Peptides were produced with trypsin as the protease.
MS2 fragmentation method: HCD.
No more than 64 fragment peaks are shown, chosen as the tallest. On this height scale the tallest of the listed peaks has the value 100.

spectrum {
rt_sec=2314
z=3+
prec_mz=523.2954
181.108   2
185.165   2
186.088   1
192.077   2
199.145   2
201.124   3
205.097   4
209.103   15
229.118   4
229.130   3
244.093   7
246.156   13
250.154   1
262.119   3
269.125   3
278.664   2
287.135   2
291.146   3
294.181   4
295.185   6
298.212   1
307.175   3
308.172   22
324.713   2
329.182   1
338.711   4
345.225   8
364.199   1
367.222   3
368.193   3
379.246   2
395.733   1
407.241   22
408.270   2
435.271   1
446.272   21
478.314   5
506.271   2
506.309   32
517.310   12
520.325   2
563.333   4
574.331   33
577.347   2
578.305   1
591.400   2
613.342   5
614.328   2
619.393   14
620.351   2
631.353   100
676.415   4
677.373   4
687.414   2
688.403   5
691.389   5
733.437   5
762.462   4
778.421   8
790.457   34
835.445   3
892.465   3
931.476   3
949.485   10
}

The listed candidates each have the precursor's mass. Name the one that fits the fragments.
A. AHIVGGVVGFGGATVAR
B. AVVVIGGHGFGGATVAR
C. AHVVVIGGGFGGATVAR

Answer: C (AHVVVIGGGFGGATVAR).

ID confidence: near certain, 99%
Marked peaks:
631.35: y7
790.46: b9
574.33: y6
506.31: b5
407.24: b4
308.17: b3
446.27: y4
209.10: b2
619.39: b6
246.16: y2
517.31: y5
949.49: y11
345.23: y3
778.42: y8
613.34: y7-H2O
733.44: b8
478.31: a5
762.46: a9
338.71: b7(2+)
205.10: GF internal
676.42: b7
229.13: y2-NH3
201.12: TV internal
892.47: y10
835.45: y9
367.22: b8(2+)
307.18: y7-H2O(2+)
262.12: GGF internal
931.48: y11-H2O
278.66: y6-H2O(2+)
614.33: y7-NH3
181.11: a2
199.15: VV internal
591.40: a6
287.14: GGAT internal
379.25: a4
329.18: GATV internal
395.73: b9(2+)
435.27: HVVV internal
298.21: VVV internal
186.09: GGA internal
250.15: y5-H2O(2+)